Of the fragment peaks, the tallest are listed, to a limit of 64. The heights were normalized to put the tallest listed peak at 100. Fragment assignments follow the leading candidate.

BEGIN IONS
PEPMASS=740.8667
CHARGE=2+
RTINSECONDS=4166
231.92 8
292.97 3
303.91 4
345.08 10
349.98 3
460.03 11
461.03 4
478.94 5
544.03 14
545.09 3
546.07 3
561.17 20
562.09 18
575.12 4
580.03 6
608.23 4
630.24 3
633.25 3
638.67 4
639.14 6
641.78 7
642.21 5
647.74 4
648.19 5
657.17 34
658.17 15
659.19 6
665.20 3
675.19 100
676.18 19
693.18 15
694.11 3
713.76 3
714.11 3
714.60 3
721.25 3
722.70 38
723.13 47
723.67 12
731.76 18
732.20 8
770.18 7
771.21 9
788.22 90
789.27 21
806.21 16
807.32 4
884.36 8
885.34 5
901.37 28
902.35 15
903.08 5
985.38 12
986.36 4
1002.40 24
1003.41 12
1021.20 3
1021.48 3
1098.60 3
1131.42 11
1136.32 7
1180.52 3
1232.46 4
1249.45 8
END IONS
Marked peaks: y2 at 231.92, y3 at 345.08, b3 at 349.98, y4 at 460.03, b4 at 478.94, y5-NH3 at 544.03, y5-NH3 M+1 at 545.09, y5 at 561.17, b5 at 580.03, y11 2+ at 647.74, y6-H2O at 657.17, a6 at 665.20, y6 at 675.19, y6 M+1 at 676.18, b6 at 693.18, b6 M+1 at 694.11, prec-H2O 2+ at 731.76, y7-H2O at 770.18, y7-NH3 at 771.21, y7 at 788.22, y7 M+1 at 789.27, b7 at 806.21, b7 M+1 at 807.32, y8-NH3 at 884.36, y8-NH3 M+1 at 885.34, y8 at 901.37, y8 M+1 at 902.35, y9-NH3 at 985.38, y9-NH3 M+1 at 986.36, y9 at 1002.40, y9 M+1 at 1003.41, b9 at 1021.48, y10 at 1131.42, b10 at 1136.32, b11-NH3 at 1232.46, b11 at 1249.45
Rank 1: EGYETLLNTDIGR, probability 0.99
Theoretical neutral mass: 1479.7205 Da; Mass error: -1.1 ppm; Cleavages seen: 10 of 12; Observed mass: 1479.719 Da; Order taken from the database: E1-G2, G12-R13

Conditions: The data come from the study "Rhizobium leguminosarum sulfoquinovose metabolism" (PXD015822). The sample was taken from Rhizobium cf. leguminosarum. Recorded for this sample: material: whole cell lysate; treatment: sulfoquinovose. The protease used was trypsin. Data were collected with CID fragmentation on LTQ Orbitrap Elite. Fragment masses are of low resolution, good to about 0.5 m/z.